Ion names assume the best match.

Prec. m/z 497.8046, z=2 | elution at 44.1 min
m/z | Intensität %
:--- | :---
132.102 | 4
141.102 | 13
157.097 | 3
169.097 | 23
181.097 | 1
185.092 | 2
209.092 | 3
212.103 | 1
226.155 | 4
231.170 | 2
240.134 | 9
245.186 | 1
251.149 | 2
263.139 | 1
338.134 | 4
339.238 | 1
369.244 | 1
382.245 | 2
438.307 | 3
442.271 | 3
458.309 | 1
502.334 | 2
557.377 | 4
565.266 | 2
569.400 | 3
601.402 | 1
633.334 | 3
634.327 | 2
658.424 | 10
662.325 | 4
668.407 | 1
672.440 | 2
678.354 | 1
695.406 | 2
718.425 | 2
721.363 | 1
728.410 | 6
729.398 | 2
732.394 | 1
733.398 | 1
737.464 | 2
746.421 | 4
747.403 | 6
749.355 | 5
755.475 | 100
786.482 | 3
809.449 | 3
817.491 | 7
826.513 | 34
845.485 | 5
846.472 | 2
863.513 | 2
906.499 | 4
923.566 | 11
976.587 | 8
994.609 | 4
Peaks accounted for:
| m/z | ion |
|---|---|
| 132.102 | y1 +L |
| 458.309 | y4 +RLG |
| 557.377 | y5 +V |
| 658.424 | y6 +T |
| 755.475 | y7 +P |
| 826.513 | y8 +A |
| 923.566 | y9 +P |
| 169.097 | b2 +AP |
| 240.134 | b3 +A |
| 863.513 | b9 |
| 737.464 | y7-H2O |
| 141.102 | a2 |
| 994.609 | prec |
First choice: APAPTVRLGL (prob. 98%)
Mods: none
Calculated monoisotopic mass: 993.5971 Da
Mass error: -2.5 ppm
Explained intensity: 65%
Bond coverage: 7 of 9
Source protein: RNA polymerase II elongation factor ELL (ELL, P55199)
Residues: 418-427
Taxon: Homo sapiens
Neutral mass: 993.595 Da

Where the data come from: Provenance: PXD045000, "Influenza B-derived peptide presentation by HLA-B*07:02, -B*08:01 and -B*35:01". Species sampled: Homo sapiens. These peptides were analyzed without prior protease digestion. Recorded on Q Exactive.